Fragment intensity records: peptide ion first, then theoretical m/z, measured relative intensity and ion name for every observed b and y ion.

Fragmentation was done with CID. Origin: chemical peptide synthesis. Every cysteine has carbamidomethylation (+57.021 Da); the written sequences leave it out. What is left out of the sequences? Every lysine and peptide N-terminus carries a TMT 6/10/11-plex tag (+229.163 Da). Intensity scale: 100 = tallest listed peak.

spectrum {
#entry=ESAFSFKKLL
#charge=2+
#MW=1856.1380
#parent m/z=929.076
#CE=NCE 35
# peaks
359.2128, 10 "b1"
446.2448, 6 "b2"
517.2819, 8 "b3"
553.8887, 2 "y5²⁺"
597.4047, 5 "y6²⁺"
602.4438, 11 "y3"
628.3580, 8 "b7²⁺"
664.3503, 10 "b4"
670.9390, 7 "y7²⁺"
706.4575, 5 "y8²⁺"
749.9735, 35 "y9²⁺"
751.3824, 13 "b5"
806.9869, 75 "b8²⁺"
863.5290, 100 "b9²⁺"
898.4508, 13 "b6"
959.7018, 8 "y4"
1106.7701, 7 "y5"
1193.8022, 13 "y6"
1255.7087, 7 "b7"
1340.8706, 8 "y7"
1411.9077, 4 "y8"
1498.9397, 8 "y9"
}

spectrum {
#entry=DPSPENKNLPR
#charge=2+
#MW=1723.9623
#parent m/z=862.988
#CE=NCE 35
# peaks
345.1971, 6 "b1"
485.8034, 2 "y6²⁺"
598.8511, 7 "y8²⁺"
642.3671, 2 "y9²⁺"
670.8641, 1 "b8²⁺"
690.8935, 100 "y10²⁺"
727.4062, 2 "b9²⁺"
755.3773, 2 "b5"
970.5995, 3 "y6"
1196.6949, 2 "y8"
1226.6781, 1 "b7"
1380.7797, 11 "y10"
}

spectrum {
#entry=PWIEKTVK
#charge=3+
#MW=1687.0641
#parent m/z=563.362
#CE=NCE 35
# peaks
188.6415, 7 "y1²⁺"
376.2757, 50 "y1"
467.3285, 100 "y4²⁺"
475.3441, 20 "y2"
513.3023, 25 "b2"
531.8498, 70 "y5²⁺"
556.8470, 23 "b5²⁺"
576.3918, 26 "y3"
588.3918, 50 "y6²⁺"
607.3709, 38 "b6²⁺"
626.3864, 23 "b3"
656.9051, 43 "b7²⁺"
681.4315, 48 "y7²⁺"
755.4290, 36 "b4"
933.6497, 7 "y4"
1062.6923, 5 "y5"
}

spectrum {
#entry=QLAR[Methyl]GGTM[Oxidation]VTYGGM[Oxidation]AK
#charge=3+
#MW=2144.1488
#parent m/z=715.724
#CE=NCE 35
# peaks
297.6778, 6 "y3²⁺"
326.1885, 3 "y4²⁺"
354.6992, 4 "y5²⁺"
356.7370, 3 "b4²⁺"
358.2288, 11 "b1"
376.2757, 27 "y1"
413.7585, 3 "b6²⁺"
436.2309, 8 "y6²⁺"
447.3128, 29 "y2"
464.2823, 3 "b7²⁺"
471.3128, 9 "b2"
486.7547, 9 "y7²⁺"
536.2889, 7 "y8²⁺"
537.8000, 7 "b8²⁺"
542.3500, 40 "b3"
587.3342, 49 "b9²⁺"
594.3483, 16 "y3"
637.8580, 93 "b10²⁺"
651.3697, 29 "y4"
660.3305, 11 "y10²⁺"
688.8412, 100 "y11²⁺"
708.3912, 44 "y5"
719.3897, 4 "b11²⁺"
747.9005, 14 "b12²⁺"
769.4882, 4 "b5"
776.4112, 21 "b13²⁺"
802.4103, 2 "y13²⁺"
826.5096, 5 "b6"
837.9289, 9 "y14²⁺"
849.9289, 26 "b14²⁺"
871.4545, 33 "y6"
885.4474, 26 "b15²⁺"
894.4709, 15 "y15²⁺"
927.5573, 21 "b7"
972.5022, 17 "y7"
1071.5706, 3 "y8"
1074.5928, 4 "b8"
1173.6611, 3 "b9"
1274.7089, 14 "b10"
1437.7721, 2 "b11"
}

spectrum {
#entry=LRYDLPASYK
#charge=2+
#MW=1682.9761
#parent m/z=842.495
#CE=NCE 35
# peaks
343.2543, 1 "b1"
376.2757, 14 "y1"
499.3554, 3 "b2"
539.3391, 7 "y2"
626.3711, 9 "y3"
662.4187, 3 "b3"
671.3718, 3 "y9²⁺"
697.4082, 4 "y4"
777.4457, 100 "b4"
794.4610, 28 "y5"
890.5297, 16 "b5"
907.5450, 78 "y6"
987.5825, 1 "b6"
1022.5720, 4 "y7"
1058.6196, 4 "b7"
1145.6516, 3 "b8"
1185.6353, 7 "y8"
1308.7150, 9 "b9"
}

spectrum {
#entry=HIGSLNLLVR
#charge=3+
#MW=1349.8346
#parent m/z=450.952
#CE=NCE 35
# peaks
175.1190, 9 "y1"
184.1182, 1 "b1²⁺"
240.6602, 6 "b2²⁺"
250.6814, 4 "y4²⁺"
269.1710, 20 "b3²⁺"
274.1874, 16 "y2"
307.7029, 5 "y5²⁺"
312.6870, 28 "b4²⁺"
364.2449, 5 "y6²⁺"
367.2291, 45 "b1"
369.2290, 20 "b5²⁺"
387.2714, 54 "y3"
407.7609, 6 "y7²⁺"
426.2505, 100 "b6²⁺"
480.3132, 12 "b2"
482.7925, 48 "b7²⁺"
492.8137, 15 "y9²⁺"
500.3555, 37 "y4"
537.3347, 13 "b3"
539.3345, 12 "b8²⁺"
588.8687, 5 "b9²⁺"
614.3984, 79 "y5"
624.3667, 12 "b4"
727.4825, 6 "y6"
737.4507, 8 "b5"
814.5145, 6 "y7"
871.5359, 7 "y8"
}

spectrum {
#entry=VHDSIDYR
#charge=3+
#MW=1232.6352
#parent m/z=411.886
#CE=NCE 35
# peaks
175.1190, 5 "y1"
233.6524, 12 "b2²⁺"
283.6503, 1 "y4²⁺"
291.1659, 23 "b3²⁺"
327.1663, 2 "y5²⁺"
329.2386, 16 "b1"
334.6819, 22 "b4²⁺"
338.1823, 76 "y2"
384.6798, 5 "y6²⁺"
391.2239, 25 "b5²⁺"
448.7374, 100 "b6²⁺"
453.2092, 20 "y3"
466.2975, 10 "b2"
530.2690, 16 "b7²⁺"
566.2933, 8 "y4"
581.3245, 2 "b3"
653.3253, 9 "y5"
668.3565, 3 "b4"
768.3522, 4 "y6"
}

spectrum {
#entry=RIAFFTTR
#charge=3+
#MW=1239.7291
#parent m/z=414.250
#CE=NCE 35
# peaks
175.1190, 34 "y1"
189.1108, 1 "y3²⁺"
193.6393, 25 "b1²⁺"
250.1813, 7 "b2²⁺"
262.6450, 6 "y4²⁺"
276.1666, 13 "y2"
285.6999, 12 "b3²⁺"
336.1792, 4 "y5²⁺"
359.2341, 26 "b4²⁺"
377.2143, 61 "y3"
386.2713, 6 "b1"
428.2398, 1 "y7²⁺"
432.7683, 29 "b5²⁺"
483.2921, 67 "b6²⁺"
499.3554, 3 "b2"
524.2827, 100 "y4"
533.8160, 67 "b7²⁺"
570.3925, 5 "b3"
671.3511, 30 "y5"
717.4609, 4 "b4"
742.3882, 10 "y6"
855.4723, 7 "y7"
864.5293, 3 "b5"
965.5770, 2 "b6"
}

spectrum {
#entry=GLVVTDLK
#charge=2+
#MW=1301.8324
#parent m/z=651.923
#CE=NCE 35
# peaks
287.1917, 7 "b1"
376.2757, 12 "y1"
400.2757, 21 "b2"
489.3598, 100 "y2"
499.3441, 32 "b3"
598.4125, 21 "b4"
604.3867, 8 "y3"
699.4603, 6 "b5"
705.4344, 24 "y4"
804.5028, 29 "y5"
814.4872, 83 "b6"
903.5712, 18 "y6"
927.5712, 11 "b7"
1016.6553, 3 "y7"
}

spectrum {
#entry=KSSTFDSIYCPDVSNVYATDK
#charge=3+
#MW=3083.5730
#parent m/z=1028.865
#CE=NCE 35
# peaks
376.2757, 18 "y1"
381.2497, 1 "b3²⁺"
431.7736, 2 "b4²⁺"
491.3027, 10 "y2"
505.3078, 3 "b5²⁺"
562.8212, 82 "b6²⁺"
587.4281, 3 "b1"
592.3503, 19 "y3"
606.3373, 35 "b7²⁺"
613.3349, 1 "y9²⁺"
662.8793, 39 "b8²⁺"
663.3875, 44 "y4"
674.4601, 1 "b2"
719.3748, 23 "y11²⁺"
744.4109, 34 "b9²⁺"
799.3901, 9 "y12²⁺"
824.4263, 74 "b10²⁺"
826.4508, 88 "y5"
862.5399, 3 "b4"
872.9526, 2 "b11²⁺"
880.9218, 4 "y13²⁺"
925.5192, 16 "y6"
930.4661, 46 "b12²⁺"
937.4638, 2 "y14²⁺"
980.0003, 34 "b13²⁺"
980.9798, 54 "y15²⁺"
1009.6083, 4 "b5"
1038.4933, 1 "y16²⁺"
1039.5621, 15 "y7"
1080.5378, 39 "b15²⁺"
1124.6353, 16 "b6"
1126.5941, 53 "y8"
1130.0720, 100 "b16²⁺"
1211.6672, 44 "b7"
1225.6626, 20 "y9"
1247.1222, 22 "b18²⁺"
1297.6461, 10 "b19²⁺"
1324.7513, 22 "b8"
1340.6896, 6 "y10"
1355.1595, 26 "b20²⁺"
1437.7423, 73 "y11"
1487.8146, 26 "b9"
1597.7729, 17 "y12"
1647.8452, 16 "b10"
1760.8363, 11 "y13"
1859.9249, 1 "b12"
1960.9524, 10 "y15"
}

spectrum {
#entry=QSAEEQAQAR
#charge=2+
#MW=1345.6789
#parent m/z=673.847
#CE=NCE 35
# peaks
246.1561, 8 "y2"
287.1588, 1 "y5²⁺"
358.2288, 62 "b1"
374.2146, 4 "y3"
445.2518, 33 "y4"
451.7200, 8 "y8²⁺"
516.2979, 29 "b3"
573.3104, 59 "y5"
645.3405, 86 "b4"
702.3529, 49 "y6"
774.3831, 73 "b5"
831.3955, 17 "y7"
902.4417, 64 "b6"
973.4788, 30 "b7"
989.4647, 100 "y9"
1101.5374, 29 "b8"
1172.5745, 54 "b9"
}